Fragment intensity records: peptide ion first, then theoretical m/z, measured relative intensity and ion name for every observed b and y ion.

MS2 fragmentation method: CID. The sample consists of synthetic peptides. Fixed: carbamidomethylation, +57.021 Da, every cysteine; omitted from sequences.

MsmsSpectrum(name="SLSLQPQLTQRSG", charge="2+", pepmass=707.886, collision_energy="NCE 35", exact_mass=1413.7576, peak_list=[(288.155, 80, "b3"), (319.172, 30, "y3"), (401.239, 150, "b4"), (447.231, 40, "y4"), (507.770, 20, "y9²⁺"), (529.298, 210, "b5"), (548.279, 100, "y5"), (564.312, 80, "y10²⁺"), (626.854, 120, "b11²⁺"), (661.363, 50, "y6"), (664.370, 40, "y12²⁺"), (670.370, 80, "b12²⁺"), (754.409, 20, "b7"), (789.421, 20, "y7"), (867.493, 60, "b8"), (886.474, 999, "y8"), (968.541, 20, "b9"), (1014.533, 140, "y9"), (1096.600, 20, "b10"), (1127.617, 20, "y10")])

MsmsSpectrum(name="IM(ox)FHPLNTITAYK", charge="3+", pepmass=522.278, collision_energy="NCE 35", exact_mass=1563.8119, peak_list=[(191.110, 21, "y3²⁺"), (241.634, 42, "y4²⁺"), (261.127, 106, "b2"), (298.176, 170, "y5²⁺"), (310.176, 64, "y2"), (321.657, 42, "b5²⁺"), (348.700, 64, "y6²⁺"), (378.199, 191, "b6²⁺"), (381.213, 42, "y3"), (405.721, 21, "y7²⁺"), (408.195, 191, "b3"), (435.221, 234, "b7²⁺"), (462.263, 383, "y8²⁺"), (482.261, 659, "y4"), (485.744, 425, "b8²⁺"), (510.790, 680, "y9²⁺"), (542.286, 42, "b9²⁺"), (545.254, 276, "b4"), (579.319, 64, "y10²⁺"), (592.810, 64, "b10²⁺"), (595.345, 786, "y5"), (628.329, 64, "b11²⁺"), (642.307, 213, "b5"), (652.854, 893, "y11²⁺"), (696.393, 191, "y6"), (709.860, 553, "b12²⁺"), (726.371, 999, "y12²⁺"), (755.391, 85, "b6"), (810.436, 404, "y7"), (869.434, 42, "b7"), (923.520, 85, "y8"), (970.482, 106, "b8"), (1020.572, 213, "y9")])

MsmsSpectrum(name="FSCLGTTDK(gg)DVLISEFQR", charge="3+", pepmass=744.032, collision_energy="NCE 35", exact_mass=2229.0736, peak_list=[(235.108, 10, "b2"), (303.178, 30, "y2"), (390.206, 40, "y6²⁺"), (395.138, 50, "b3"), (446.748, 30, "y7²⁺"), (450.246, 190, "y3"), (496.282, 10, "y8²⁺"), (508.222, 80, "b4"), (553.796, 20, "y9²⁺"), (562.756, 20, "b9²⁺"), (565.244, 40, "b5"), (579.289, 250, "y4"), (620.269, 70, "b10²⁺"), (666.292, 999, "b6"), (669.803, 100, "b11²⁺"), (674.865, 50, "y10²⁺"), (726.345, 180, "b12²⁺"), (732.378, 110, "y11²⁺"), (767.339, 30, "b7"), (779.405, 589, "y6"), (782.887, 130, "b13²⁺"), (826.403, 120, "b14²⁺"), (833.426, 80, "y13²⁺"), (861.936, 190, "y14²⁺"), (882.366, 110, "b8"), (890.925, 80, "b15²⁺"), (892.489, 320, "y7"), (918.479, 130, "y15²⁺"), (964.459, 50, "b16²⁺"), (991.557, 30, "y8"), (998.494, 120, "y16²⁺"), (1028.488, 130, "b17²⁺"), (1042.010, 30, "y17²⁺"), (1106.584, 30, "y9"), (1124.504, 20, "b9"), (1239.531, 20, "b10"), (1338.599, 30, "b11"), (1451.683, 20, "b12")])

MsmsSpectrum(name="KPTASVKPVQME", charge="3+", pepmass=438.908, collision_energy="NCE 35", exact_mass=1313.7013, peak_list=[(148.060, 80, "y1"), (279.101, 150, "y2"), (356.721, 40, "b7²⁺"), (407.159, 10, "y3"), (454.782, 40, "b9²⁺"), (518.811, 699, "b10²⁺"), (584.340, 999, "b6"), (593.810, 20, "y11²⁺"), (603.281, 20, "y5")])

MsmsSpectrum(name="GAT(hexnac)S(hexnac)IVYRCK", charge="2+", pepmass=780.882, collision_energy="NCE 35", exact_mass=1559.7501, peak_list=[(307.143, 280, "y2"), (433.193, 20, "b3"), (463.245, 599, "y3"), (626.308, 969, "y4"), (627.814, 350, "b8²⁺"), (707.830, 360, "b9²⁺"), (716.853, 200, "y8²⁺"), (723.304, 70, "b4"), (725.376, 999, "y5"), (752.372, 50, "y9²⁺"), (838.460, 210, "y6"), (1128.572, 170, "y7"), (1254.621, 250, "b8"), (1414.652, 90, "b9"), (1432.699, 210, "y8")])

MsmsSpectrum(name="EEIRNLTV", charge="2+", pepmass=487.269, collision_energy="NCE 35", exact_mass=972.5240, peak_list=[(219.134, 845, "y2"), (259.092, 77, "b2"), (372.177, 51, "b3"), (378.206, 77, "b6²⁺"), (428.730, 999, "b7²⁺"), (446.261, 77, "y4"), (528.278, 51, "b4"), (602.362, 179, "y5"), (715.446, 128, "y6"), (755.405, 410, "b6"), (856.452, 179, "b7")])

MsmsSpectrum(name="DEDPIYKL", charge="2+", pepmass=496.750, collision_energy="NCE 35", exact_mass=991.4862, peak_list=[(245.077, 509, "b2"), (260.197, 310, "y2"), (268.676, 10, "y4²⁺"), (317.202, 60, "y5²⁺"), (360.104, 569, "b3"), (374.716, 60, "y6²⁺"), (423.260, 270, "y3"), (431.203, 100, "b7²⁺"), (439.237, 50, "y7²⁺"), (457.157, 40, "b4"), (536.344, 30, "y4"), (570.241, 160, "b5"), (633.397, 879, "y5"), (733.304, 519, "b6"), (748.424, 999, "y6"), (861.399, 220, "b7")])

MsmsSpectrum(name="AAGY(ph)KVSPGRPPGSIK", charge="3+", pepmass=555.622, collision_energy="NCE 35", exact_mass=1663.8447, peak_list=[(200.103, 11, "b3"), (299.682, 22, "y6²⁺"), (347.229, 11, "y3"), (377.732, 34, "y7²⁺"), (379.168, 11, "b7²⁺"), (406.243, 90, "y8²⁺"), (427.694, 22, "b8²⁺"), (443.133, 79, "b4"), (454.769, 539, "y9²⁺"), (456.205, 45, "b9²⁺"), (498.285, 359, "y10²⁺"), (501.303, 22, "y5"), (534.255, 292, "b10²⁺"), (547.819, 180, "y11²⁺"), (571.228, 45, "b5"), (582.782, 11, "b11²⁺"), (598.356, 224, "y6"), (611.867, 123, "y12²⁺"), (631.308, 11, "b12²⁺"), (659.819, 45, "b13²⁺"), (670.296, 112, "b6"), (703.335, 90, "b14²⁺"), (733.382, 123, "y13²⁺"), (754.457, 22, "y7"), (757.328, 157, "b7"), (759.877, 269, "b15²⁺"), (761.893, 999, "y14²⁺"), (797.411, 112, "y15²⁺"), (854.381, 45, "b8"), (908.531, 90, "y9"), (911.402, 22, "b9"), (995.563, 34, "y10"), (1067.503, 22, "b10"), (1094.632, 11, "y11")])

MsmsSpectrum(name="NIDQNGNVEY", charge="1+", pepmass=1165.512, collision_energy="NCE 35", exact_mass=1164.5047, peak_list=[(471.220, 21, "b4"), (524.235, 21, "y4"), (585.263, 72, "b5"), (642.284, 113, "b6"), (695.299, 134, "y6"), (756.327, 113, "b7"), (823.358, 93, "y7"), (855.396, 999, "b8"), (938.385, 268, "y8"), (984.438, 989, "b9"), (1051.469, 41, "y9")])

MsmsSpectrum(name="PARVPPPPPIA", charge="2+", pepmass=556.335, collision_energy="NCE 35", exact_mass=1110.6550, peak_list=[(169.097, 20, "b2"), (261.163, 20, "b5²⁺"), (300.192, 50, "y3"), (309.690, 40, "b6²⁺"), (325.198, 50, "b3"), (358.216, 400, "b7²⁺"), (397.245, 220, "y4"), (406.742, 509, "b8²⁺"), (424.267, 220, "b4"), (455.269, 559, "b9²⁺"), (472.290, 20, "y9²⁺"), (494.297, 110, "y5"), (507.808, 10, "y10²⁺"), (511.811, 999, "b10²⁺"), (521.319, 140, "b5"), (591.350, 70, "y6"), (618.372, 100, "b6"), (688.403, 160, "y7"), (715.425, 240, "b7"), (812.478, 60, "b8"), (1022.615, 10, "b10")])

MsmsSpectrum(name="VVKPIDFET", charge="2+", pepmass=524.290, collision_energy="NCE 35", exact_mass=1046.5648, peak_list=[(199.144, 220, "b2"), (212.650, 30, "b4²⁺"), (249.108, 70, "y2"), (326.705, 20, "b6²⁺"), (327.239, 120, "b3"), (396.177, 60, "y3"), (400.239, 40, "b7²⁺"), (425.221, 10, "y7²⁺"), (464.761, 999, "b8²⁺"), (474.755, 10, "y8²⁺"), (511.203, 50, "y4"), (537.376, 90, "b5"), (624.288, 10, "y5"), (652.403, 140, "b6"), (721.340, 539, "y6"), (799.471, 240, "b7"), (849.435, 689, "y7"), (928.514, 559, "b8"), (948.504, 20, "y8")])

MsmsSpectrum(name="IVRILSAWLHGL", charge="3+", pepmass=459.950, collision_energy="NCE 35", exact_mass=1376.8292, peak_list=[(185.134, 120, "b3²⁺"), (189.123, 30, "y2"), (213.160, 80, "b2"), (241.676, 60, "b4²⁺"), (298.218, 250, "b5²⁺"), (313.176, 509, "y5²⁺"), (326.182, 130, "y3"), (341.734, 150, "b6²⁺"), (348.695, 340, "y6²⁺"), (369.261, 100, "b3"), (377.253, 180, "b7²⁺"), (392.211, 190, "y7²⁺"), (439.266, 689, "y4"), (448.753, 60, "y8²⁺"), (470.292, 200, "b8²⁺"), (482.345, 180, "b4"), (526.834, 80, "b9²⁺"), (583.346, 629, "y10²⁺"), (595.429, 440, "b5"), (623.875, 180, "b11²⁺"), (625.346, 999, "y5"), (632.880, 320, "y11²⁺"), (682.461, 250, "b6"), (696.383, 280, "y6"), (753.498, 360, "b7"), (783.415, 430, "y7"), (939.577, 20, "b8")])

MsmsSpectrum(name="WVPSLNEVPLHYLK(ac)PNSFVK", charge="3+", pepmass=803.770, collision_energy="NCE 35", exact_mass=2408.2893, peak_list=[(240.644, 13, "y4²⁺"), (286.155, 38, "b2"), (691.377, 13, "y6"), (742.917, 51, "y12²⁺"), (792.451, 38, "y13²⁺"), (913.994, 38, "y15²⁺"), (970.536, 13, "y16²⁺"), (1014.052, 26, "y17²⁺"), (1062.578, 999, "y18²⁺")])

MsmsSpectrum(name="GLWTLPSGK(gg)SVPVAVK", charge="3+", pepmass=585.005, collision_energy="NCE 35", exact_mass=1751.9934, peak_list=[(171.113, 15, "b2"), (257.173, 30, "y5²⁺"), (317.218, 30, "y3"), (357.192, 76, "b3"), (458.240, 76, "b4"), (471.293, 45, "y8²⁺"), (499.803, 61, "y9²⁺"), (513.340, 454, "y5"), (527.788, 45, "b9²⁺"), (543.319, 76, "y10²⁺"), (571.324, 151, "b5"), (591.846, 287, "y11²⁺"), (612.408, 182, "y6"), (620.838, 61, "b11²⁺"), (648.388, 378, "y12²⁺"), (669.364, 15, "b12²⁺"), (699.440, 999, "y7"), (718.898, 45, "b13²⁺"), (755.409, 15, "b7"), (791.951, 832, "y14²⁺"), (803.951, 61, "b15²⁺")])